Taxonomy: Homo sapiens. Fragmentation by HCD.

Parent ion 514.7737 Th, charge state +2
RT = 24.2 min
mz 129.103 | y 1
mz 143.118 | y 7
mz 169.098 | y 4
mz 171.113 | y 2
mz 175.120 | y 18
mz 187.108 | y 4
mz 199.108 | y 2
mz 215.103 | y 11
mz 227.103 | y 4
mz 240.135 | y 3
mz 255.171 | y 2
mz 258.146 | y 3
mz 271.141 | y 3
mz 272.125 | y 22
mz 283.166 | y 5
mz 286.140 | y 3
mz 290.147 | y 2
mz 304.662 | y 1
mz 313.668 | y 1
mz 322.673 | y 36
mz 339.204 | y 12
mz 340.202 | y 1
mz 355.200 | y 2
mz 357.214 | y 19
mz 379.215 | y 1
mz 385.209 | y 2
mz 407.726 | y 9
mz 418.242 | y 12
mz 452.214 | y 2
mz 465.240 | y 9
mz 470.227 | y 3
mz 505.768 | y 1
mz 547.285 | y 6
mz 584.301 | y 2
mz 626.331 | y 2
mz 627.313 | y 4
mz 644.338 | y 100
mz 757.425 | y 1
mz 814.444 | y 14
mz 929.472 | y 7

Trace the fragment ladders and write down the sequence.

The precursor sits at m/z 514.7737 with charge 2+, so the neutral mass is 1027.533 Da.

For the y series, read from the C-terminus and start from water plus a proton (19.018):
y1 175.120: +156.102 = R
y2 290.147: +115.027 = D
y3 418.242: +128.095 = K
y4 547.285: +129.043 = E
y5 644.338: +97.053 = P
y6 757.425: +113.087 = L/I
y7 814.444: +57.019 = G
y8 929.472: +115.028 = possibly D
Beyond the last y ion, up to the whole peptide (MH+): 99.07 = V

The b-ion series, read from the N-terminus, with a start of 1.007 (one proton):
b2 215.103: +214.096 = tentatively D + V, order unknown
b3 272.125: +57.022 = G
b4 385.209: +113.084 = L/I

Reading, N- to C-terminus: V[115.028]GLPEKDR (unresolved stretches are given as masses). L stands for leucine or isoleucine, which have the same mass.

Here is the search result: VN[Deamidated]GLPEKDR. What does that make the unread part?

115.028: N[Deamidated], 115.027 by calculation
Calculated mass 1027.530 Da; observed 1027.533 Da.

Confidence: high, 99%
Ions assigned: 143.118 -> internal-GL-CO | 171.113 -> internal-GL | 175.120 -> y1 | 187.108 -> a2 | 199.108 -> internal-PE-CO | 215.103 -> b2 | 227.103 -> internal-PE | 240.135 -> internal-EK-H2O | 258.146 -> internal-EK | 272.125 -> b3 | 286.140 -> internal-N[Deamidated]GL | 290.147 -> y2 | 313.668 -> y5-H2O++ | 322.673 -> y5++ | 355.200 -> internal-PEK | 357.214 -> a4 | 379.215 -> y6++ | 385.209 -> b4 | 407.726 -> y7++ | 418.242 -> y3 | 465.240 -> y8++ | 470.227 -> internal-PEKD | 505.768 -> p-H2O++ | 547.285 -> y4 | 626.331 -> y5-H2O | 627.313 -> y5-NH3 | 644.338 -> y5 | 757.425 -> y6 | 814.444 -> y7 | 929.472 -> y8